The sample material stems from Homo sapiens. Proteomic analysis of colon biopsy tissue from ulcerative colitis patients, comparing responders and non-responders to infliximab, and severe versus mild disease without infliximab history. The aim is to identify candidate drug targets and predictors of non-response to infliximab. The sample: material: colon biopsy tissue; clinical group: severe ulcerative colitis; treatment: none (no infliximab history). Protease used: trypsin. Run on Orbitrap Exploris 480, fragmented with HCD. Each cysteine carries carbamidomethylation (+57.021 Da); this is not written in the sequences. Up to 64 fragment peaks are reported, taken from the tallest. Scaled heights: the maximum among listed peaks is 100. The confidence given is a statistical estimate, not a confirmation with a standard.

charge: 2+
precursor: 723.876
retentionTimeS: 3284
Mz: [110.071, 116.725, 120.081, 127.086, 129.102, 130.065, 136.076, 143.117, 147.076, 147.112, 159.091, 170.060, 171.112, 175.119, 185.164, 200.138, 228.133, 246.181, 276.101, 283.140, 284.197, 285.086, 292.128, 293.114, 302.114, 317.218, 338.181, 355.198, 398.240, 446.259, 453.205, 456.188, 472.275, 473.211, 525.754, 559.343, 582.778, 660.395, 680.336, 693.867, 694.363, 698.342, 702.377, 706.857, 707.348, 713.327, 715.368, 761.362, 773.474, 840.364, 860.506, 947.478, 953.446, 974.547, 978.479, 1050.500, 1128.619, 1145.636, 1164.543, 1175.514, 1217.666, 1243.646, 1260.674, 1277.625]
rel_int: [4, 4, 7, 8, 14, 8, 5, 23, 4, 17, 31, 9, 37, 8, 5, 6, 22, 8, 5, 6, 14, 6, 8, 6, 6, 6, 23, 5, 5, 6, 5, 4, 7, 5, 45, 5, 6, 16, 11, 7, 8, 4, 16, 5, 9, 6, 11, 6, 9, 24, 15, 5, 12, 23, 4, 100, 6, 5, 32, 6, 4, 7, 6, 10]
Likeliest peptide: WDK(+43.01)NSLTLEAVK
ID confidence: high
Molecular formula: C64H103N17O21 | Cleavages seen: 11 of 11 | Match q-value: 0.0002 | Organism: Homo sapiens | Observed mass: 1445.737 Da | Stretches of unproven order: none
Ion assignments: 159.091: Imm-W | 974.547: y9 | 147.112: y1 | 660.395: y6 | 860.506: y8 | 129.102: y1-H2O | 715.368: precursor-NH3(2+) | 773.474: y7 | 246.181: y2 | 1243.646: y11-NH3 | 317.218: y3 | 1128.619: y10-NH3 | 446.259: y4 | 1260.674: y11 | 302.114: b2 | 559.343: y5 | 473.211: b3 | 456.188: b3-NH3